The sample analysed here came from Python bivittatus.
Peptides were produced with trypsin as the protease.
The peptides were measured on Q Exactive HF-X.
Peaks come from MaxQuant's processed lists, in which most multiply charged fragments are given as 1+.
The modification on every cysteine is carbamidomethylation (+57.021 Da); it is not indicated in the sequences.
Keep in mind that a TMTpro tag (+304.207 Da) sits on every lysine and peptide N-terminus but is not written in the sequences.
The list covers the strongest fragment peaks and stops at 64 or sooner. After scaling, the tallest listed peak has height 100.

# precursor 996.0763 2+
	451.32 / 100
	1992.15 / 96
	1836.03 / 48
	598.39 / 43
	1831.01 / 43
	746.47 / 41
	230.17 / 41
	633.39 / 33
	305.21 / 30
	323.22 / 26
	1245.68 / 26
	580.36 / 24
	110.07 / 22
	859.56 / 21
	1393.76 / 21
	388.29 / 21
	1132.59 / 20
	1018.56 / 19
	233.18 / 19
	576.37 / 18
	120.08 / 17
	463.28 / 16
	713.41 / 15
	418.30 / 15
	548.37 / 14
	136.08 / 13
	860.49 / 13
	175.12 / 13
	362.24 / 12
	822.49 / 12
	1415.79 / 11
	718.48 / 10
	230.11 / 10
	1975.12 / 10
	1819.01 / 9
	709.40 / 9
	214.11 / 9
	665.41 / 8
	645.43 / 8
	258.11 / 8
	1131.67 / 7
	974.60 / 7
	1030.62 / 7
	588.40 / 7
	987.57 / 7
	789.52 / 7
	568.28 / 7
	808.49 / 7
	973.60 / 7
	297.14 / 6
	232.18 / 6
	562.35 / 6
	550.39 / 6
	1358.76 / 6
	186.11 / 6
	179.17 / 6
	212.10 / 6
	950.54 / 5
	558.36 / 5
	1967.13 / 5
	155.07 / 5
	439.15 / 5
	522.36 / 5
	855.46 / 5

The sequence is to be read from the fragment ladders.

Precursor m/z = 996.0763, charge = 2+, neutral mass = 1990.138 Da.

Here is the y series, read from the C-terminus and starting from water plus a proton (19.018):
y1 451.32: +432.30 = K(+304.21)
y2 598.39: +147.07 = F
y3 713.41: +115.02 = D
y4 860.49: +147.08 = F
y6 1018.56: +158.07 = tentatively A + S, or G + T, order unknown
y7 1132.59: +114.03 = N
y8 1245.68: +113.09 = L/I
y9 1358.76: +113.08 = L/I
y10 1415.79: +57.03 = G
Interval from the last y ion to the full peptide (MH+): 575.36 = a gap (residues unknown)

b series, reading in from the N-terminus, initial value a proton (1.007):
b1 362.24: +361.23 = G with the terminal +304.21
b2 463.28: +101.04 = T
b3 576.37: +113.09 = L/I
b4 633.39: +57.02 = G
b5 746.47: +113.08 = L/I
b6 859.56: +113.09 = L/I
b7 973.60: +114.04 = N
b8 1030.62: +57.02 = G
b9 1131.67: +101.05 = T
b11 1393.76: +262.09 = tentatively D + F, or M + M, order unknown
The last b ion falls 579.37 short of MH+ minus water, which corresponds to tentatively F + K(+304.21), order unknown

So the match is GTLGILNGTFDFK, and its mass works out to 1990.138 Da. Telling L from I takes more than these masses.

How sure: 0.99
Interpreted peaks:
m/z 120.08: Imm-F
m/z 305.21: tag ion
m/z 362.24: b1
m/z 451.32: y1
m/z 463.28: b2
m/z 548.37: a3
m/z 558.36: b3-H2O
m/z 576.37: b3
m/z 598.39: y2
m/z 633.39: b4
m/z 713.41: y3
m/z 718.48: a5
m/z 746.47: b5
m/z 859.56: b6
m/z 860.49: y4
m/z 973.60: b7
m/z 974.60: b7 iso1
m/z 987.57: parent-NH3++
m/z 1018.56: y6
m/z 1030.62: b8
m/z 1131.67: b9
m/z 1132.59: y7
m/z 1245.68: y8
m/z 1358.76: y9
m/z 1393.76: b11
m/z 1415.79: y10